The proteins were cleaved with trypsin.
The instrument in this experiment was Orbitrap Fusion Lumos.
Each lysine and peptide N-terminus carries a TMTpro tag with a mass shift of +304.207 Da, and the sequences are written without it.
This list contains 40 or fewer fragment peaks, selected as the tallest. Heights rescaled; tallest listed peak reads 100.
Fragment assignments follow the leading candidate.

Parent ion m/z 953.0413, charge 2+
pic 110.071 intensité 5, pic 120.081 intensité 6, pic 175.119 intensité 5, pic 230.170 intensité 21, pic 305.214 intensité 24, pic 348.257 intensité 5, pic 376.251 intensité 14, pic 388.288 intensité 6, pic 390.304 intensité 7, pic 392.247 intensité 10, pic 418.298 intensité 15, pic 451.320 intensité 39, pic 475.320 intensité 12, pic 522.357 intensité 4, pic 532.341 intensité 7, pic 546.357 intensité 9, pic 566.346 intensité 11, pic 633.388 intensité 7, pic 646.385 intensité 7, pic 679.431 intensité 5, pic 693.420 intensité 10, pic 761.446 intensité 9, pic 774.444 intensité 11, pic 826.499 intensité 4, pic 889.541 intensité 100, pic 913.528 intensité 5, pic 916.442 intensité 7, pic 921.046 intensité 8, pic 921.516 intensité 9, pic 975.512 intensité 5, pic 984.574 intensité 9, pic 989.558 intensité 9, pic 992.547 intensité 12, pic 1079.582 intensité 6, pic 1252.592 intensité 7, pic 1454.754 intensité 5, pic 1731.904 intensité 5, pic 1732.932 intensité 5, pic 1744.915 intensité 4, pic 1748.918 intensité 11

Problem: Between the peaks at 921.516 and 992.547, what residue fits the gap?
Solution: Delta = 71.031; match: alanine (A) (residue mass 71.037).

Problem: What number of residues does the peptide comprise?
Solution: Number of residues: 11.

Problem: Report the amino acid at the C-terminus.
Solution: Lysine, K.

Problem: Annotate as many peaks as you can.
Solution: 451.320: y1; 305.214: cleaved tag; 418.298: b1; 992.547: b6; 566.346: y2; 774.444: b4; 921.516: b5; 984.574: y6; 646.385: b3; 390.304: a1; 532.341: b2; 1079.582: b7; 120.081: imm. F; 913.528: y5; 1454.754: b10; 975.512: b6-17; 679.431: y3; 826.499: y4

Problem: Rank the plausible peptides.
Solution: LNNQFASFIDK
ID confidence: secure
Close rivals: -

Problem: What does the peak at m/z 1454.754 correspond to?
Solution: Identity of m/z 1454.754: b10 - the first 10 residues (LNNQFASFID), charge 1+.